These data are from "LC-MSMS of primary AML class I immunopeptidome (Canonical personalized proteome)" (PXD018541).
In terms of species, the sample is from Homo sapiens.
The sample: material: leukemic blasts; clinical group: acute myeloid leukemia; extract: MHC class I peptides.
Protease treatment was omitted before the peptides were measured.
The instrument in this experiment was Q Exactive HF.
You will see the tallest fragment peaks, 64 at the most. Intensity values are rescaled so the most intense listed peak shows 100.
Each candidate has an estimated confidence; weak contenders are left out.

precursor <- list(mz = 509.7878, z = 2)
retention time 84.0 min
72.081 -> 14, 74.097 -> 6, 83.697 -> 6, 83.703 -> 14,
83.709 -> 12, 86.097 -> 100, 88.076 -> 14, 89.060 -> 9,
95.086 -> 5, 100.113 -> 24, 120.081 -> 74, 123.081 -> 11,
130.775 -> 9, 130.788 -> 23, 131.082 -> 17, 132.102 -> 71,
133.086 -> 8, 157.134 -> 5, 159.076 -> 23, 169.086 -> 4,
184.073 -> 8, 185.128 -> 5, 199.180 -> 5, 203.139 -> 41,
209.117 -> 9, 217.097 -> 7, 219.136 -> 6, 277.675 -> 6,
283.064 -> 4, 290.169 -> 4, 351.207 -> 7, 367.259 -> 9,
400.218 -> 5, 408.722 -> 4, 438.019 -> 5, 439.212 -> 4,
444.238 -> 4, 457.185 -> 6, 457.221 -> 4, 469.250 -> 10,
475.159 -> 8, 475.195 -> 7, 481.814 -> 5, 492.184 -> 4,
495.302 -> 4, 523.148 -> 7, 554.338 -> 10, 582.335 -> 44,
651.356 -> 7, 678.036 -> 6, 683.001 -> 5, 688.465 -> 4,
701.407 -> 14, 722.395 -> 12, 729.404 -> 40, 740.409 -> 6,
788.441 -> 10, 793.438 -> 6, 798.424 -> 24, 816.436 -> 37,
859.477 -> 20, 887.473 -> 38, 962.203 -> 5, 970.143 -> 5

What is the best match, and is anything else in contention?
SPRQLFSAL
How sure: very high
Alternatives: -

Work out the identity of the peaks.
86.097 -> imm L/I; 120.081 -> imm F; 131.082 -> internal SA-CO; 132.102 -> y1; 159.076 -> internal SA; 185.128 -> y2-H2O; 203.139 -> y2; 290.169 -> y3; 408.722 -> b7++; 444.238 -> b8++; 469.250 -> b4; 495.302 -> internal PRQL; 554.338 -> a5; 582.335 -> b5; 701.407 -> a6; 729.404 -> b6; 788.441 -> a7; 798.424 -> b7-H2O; 816.436 -> b7; 859.477 -> a8; 887.473 -> b8

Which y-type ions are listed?
y1, y2 and y3.

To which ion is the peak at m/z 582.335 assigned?
m/z 582.335 is b5: the first 5 residues (SPRQL), charge 1+.